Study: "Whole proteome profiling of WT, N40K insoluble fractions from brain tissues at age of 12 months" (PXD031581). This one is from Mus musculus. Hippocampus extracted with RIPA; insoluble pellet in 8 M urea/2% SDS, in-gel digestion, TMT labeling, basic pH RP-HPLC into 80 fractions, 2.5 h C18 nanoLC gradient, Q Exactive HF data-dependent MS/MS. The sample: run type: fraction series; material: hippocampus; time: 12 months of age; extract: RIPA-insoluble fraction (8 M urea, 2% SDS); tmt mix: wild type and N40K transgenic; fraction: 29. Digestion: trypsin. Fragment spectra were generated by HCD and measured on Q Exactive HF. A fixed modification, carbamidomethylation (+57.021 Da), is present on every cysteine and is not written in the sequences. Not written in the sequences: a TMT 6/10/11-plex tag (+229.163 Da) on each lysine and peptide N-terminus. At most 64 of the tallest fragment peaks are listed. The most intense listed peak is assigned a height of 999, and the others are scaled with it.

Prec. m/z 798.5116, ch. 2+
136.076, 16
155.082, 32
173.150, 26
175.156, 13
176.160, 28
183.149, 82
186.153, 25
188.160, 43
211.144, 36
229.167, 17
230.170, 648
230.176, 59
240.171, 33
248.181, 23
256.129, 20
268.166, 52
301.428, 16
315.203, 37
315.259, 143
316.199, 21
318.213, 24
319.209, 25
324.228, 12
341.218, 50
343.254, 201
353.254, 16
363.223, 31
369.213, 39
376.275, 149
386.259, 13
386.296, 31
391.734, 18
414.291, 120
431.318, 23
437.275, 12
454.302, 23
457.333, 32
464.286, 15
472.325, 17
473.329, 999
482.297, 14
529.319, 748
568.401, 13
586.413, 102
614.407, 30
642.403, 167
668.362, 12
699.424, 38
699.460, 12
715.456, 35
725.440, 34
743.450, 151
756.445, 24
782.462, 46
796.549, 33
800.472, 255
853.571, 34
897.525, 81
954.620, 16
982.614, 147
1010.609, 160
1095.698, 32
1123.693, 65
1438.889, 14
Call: LADLTGPIIPK (very strong)
Calculated monoisotopic mass: 1595.0064 Da
Precursor mass error: +1.4 ppm
From protein: Tropomodulin-1 (Tmod1, P49813)
Position in protein: 344-354
Observed mass: 1595.009 Da
Peak labels: int GP at 155.082 | int PI-CO at 183.149 | int PI at 211.144 | tag ion at 230.170 | int TGP at 256.129 | int GPI at 268.166 | a1 at 315.259 | int PII at 324.228 | b1 at 343.254 | int LTGP at 369.213 | y1 at 376.275 | a2 at 386.296 | b2 at 414.291 | y2 at 473.329 | b3 at 529.319 | y3-H2O at 568.401 | y3 at 586.413 | a4 at 614.407 | b4 at 642.403 | a5 at 715.456 | b5-H2O at 725.440 | b5 at 743.450 | b6-H2O at 782.462 | y5 at 796.549 | b6 at 800.472 | y6 at 853.571 | b7 at 897.525 | y7 at 954.620 | a8 at 982.614 | b8 at 1010.609 | a9 at 1095.698 | b9 at 1123.693